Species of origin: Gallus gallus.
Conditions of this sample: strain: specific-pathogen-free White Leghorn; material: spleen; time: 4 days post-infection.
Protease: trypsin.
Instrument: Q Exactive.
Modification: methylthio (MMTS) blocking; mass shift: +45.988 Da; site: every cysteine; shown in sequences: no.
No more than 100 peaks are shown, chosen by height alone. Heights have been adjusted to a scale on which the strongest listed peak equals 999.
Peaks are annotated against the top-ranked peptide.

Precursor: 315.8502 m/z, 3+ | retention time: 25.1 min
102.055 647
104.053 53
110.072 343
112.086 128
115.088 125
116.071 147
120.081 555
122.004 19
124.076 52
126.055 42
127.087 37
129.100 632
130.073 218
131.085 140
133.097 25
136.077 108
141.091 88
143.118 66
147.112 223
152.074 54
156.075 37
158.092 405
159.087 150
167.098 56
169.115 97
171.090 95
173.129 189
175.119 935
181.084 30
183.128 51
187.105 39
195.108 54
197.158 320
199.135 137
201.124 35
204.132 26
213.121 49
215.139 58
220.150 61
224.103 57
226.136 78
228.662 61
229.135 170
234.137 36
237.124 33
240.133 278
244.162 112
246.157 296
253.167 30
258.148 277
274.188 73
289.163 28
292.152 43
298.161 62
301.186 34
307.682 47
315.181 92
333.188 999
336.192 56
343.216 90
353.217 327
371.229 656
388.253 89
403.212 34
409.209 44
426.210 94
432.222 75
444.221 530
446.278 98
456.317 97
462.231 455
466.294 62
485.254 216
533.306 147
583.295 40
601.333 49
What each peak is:
175.12  y_1
246.16  y_2
333.19  y_3
167.10  y_3^2
462.23  y_4
258.15  b_2
371.23  b_3
158.09  y_1-17
444.22  y_4-18
336.19  y_6-17^2
240.13  b_2-18
353.22  b_3-18
102.06  imm. E
112.09  imm. R-17
Sequence: KELIESAR (high, 99%)
Formula: C40H72N12O14
Intensity explained: 48%
Backbone bonds with an ion: 6 of 7
Observed mass: 944.529 Da
Order not fixed by the main ion series: K1-E2